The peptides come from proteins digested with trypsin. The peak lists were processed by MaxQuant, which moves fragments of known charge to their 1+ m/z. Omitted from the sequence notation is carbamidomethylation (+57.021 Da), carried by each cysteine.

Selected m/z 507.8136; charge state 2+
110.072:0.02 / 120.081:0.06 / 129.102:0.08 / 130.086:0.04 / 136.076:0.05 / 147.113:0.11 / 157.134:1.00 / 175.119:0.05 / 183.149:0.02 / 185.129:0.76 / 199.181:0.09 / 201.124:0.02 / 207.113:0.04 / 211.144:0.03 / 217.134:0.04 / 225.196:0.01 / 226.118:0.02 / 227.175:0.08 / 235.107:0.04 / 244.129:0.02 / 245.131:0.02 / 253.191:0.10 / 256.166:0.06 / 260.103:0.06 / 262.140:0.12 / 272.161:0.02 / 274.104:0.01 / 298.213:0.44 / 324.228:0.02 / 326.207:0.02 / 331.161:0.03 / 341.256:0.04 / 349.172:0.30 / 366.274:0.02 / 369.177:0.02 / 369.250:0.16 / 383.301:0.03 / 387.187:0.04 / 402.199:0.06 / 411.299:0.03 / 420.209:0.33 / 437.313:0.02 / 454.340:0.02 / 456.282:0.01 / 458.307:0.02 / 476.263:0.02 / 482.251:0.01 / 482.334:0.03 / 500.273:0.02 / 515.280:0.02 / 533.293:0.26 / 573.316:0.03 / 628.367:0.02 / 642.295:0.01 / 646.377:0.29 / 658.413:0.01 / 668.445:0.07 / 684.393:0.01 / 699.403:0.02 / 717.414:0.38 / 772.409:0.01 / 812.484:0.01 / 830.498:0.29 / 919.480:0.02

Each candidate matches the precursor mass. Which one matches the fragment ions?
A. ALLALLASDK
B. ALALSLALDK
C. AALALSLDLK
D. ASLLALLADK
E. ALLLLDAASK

Answer: A

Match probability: 0.99
Annotation: {"y1": 147.113, "y2": 262.140, "y3": 349.172, "y4": 420.209, "y5": 533.293, "y6": 646.377, "y7": 717.414, "y8": 830.498, "b2": 185.129, "b3": 298.213, "b4": 369.250, "b5": 482.334, "y1-H2O": 129.102, "y1-NH3": 130.086, "y2-H2O": 244.129, "y3-H2O": 331.161, "y4-H2O": 402.199, "y5-H2O": 515.280, "y6-H2O": 628.367, "y7-H2O": 699.403, "y8-H2O": 812.484, "a2": 157.134, "a4": 341.256, "a5": 454.340, "internal LL-CO": 199.181, "internal LL": 227.175, "internal LAS": 272.161, "internal ASD": 274.104, "internal LASD": 387.187, "internal LLAL": 411.299}